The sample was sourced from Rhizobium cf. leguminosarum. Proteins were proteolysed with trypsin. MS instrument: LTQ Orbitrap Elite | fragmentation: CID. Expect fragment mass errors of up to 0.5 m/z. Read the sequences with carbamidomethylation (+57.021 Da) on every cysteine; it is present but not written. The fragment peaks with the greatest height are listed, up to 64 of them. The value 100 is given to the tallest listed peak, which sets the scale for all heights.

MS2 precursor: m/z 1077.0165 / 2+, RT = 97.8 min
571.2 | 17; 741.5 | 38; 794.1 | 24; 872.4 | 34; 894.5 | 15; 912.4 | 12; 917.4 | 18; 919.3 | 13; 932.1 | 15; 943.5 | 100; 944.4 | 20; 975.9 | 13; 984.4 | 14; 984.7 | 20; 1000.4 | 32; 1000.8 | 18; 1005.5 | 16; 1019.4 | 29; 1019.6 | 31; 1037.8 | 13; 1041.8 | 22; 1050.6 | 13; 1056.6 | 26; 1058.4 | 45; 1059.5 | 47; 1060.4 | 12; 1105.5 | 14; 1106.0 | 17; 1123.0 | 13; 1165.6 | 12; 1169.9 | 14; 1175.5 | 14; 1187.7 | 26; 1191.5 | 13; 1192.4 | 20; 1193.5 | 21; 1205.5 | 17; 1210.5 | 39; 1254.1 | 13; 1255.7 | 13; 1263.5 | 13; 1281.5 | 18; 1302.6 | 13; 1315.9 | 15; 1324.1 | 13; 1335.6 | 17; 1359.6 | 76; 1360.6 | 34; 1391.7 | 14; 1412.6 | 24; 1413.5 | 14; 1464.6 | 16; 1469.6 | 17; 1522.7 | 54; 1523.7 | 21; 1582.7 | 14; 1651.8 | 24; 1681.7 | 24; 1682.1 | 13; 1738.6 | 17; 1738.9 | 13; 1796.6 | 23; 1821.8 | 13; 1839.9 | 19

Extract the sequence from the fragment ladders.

A neutral mass of 2152.018 Da follows from the precursor at m/z 1077.0165 with charge 2+.

y ions read from the C-terminal end; the starting point is water plus a proton (19.018):
y? 571.2: +552.2 = an open gap
y? 741.5: +170.3 = a gap that may be A + V, or G + L/I (this step gives no order)
y? 872.4: +130.9 = M
y? 943.5: +71.1 = A
y? 1056.6: +113.1 = L/I
y? 1187.7: +131.1 = M
y? 1302.6: +114.9 = D
y? 1359.6: +57.0 = G
y? 1522.7: +163.1 = Y
y? 1651.8: +129.1 = E
y? 1738.6: +86.8 = S
y? 1839.9: +101.3 = T
Intact peptide (MH+) less the final y ion: 313.1 = an open gap

b series, read from the N-terminus, beginning at a proton (1.007):
b? 794.1: +793.1 = an open gap
b? 1210.5: +416.4 = an open gap
b? 1281.5: +71.0 = A
b? 1412.6: +131.1 = M
b? 1469.6: +57.0 = G
b? 1582.7: +113.1 = L/I
b? 1681.7: +99.0 = V
b? 1796.6: +114.9 = D
Step from the final b ion to the whole peptide (MH+ - H2O): 338.4 = an open gap

Putting the steps together: [313.1]TSEYGDMLAMGLVD[338.4]. This is not a full sequence. Each L may be isoleucine.

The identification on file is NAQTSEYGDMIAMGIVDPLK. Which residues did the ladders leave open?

313.1 Da is NAQ, whose residues add up to 313.139.
338.4 Da is PLK, whose residues add up to 338.232.
Whole peptide: calculated 2152.018 Da, measured 2152.018.

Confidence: near certain
Assignments: 571.2 is y_5; 741.5 is y_7; 872.4 is y_8; 943.5 is y_9; 1056.6 is y_10; 1187.7 is y_11; 1302.6 is y_12; 1359.6 is y_13; 1522.7 is y_14; 1651.8 is y_15; 1738.6 is y_16; 1839.9 is y_17; 984.7 is y_18++; 794.1 is b_7; 1210.5 is b_11; 1281.5 is b_12; 1412.6 is b_13; 1469.6 is b_14; 1582.7 is b_15; 1681.7 is b_16; 1796.6 is b_17; 1821.8 is y_17-H2O; 1192.4 is b_11-H2O; 1193.5 is b_11-NH3; 1263.5 is b_12-H2O; 944.4 is y_9 isotope; 1360.6 is y_13 isotope; 1413.5 is b_13 isotope; 1523.7 is y_14 isotope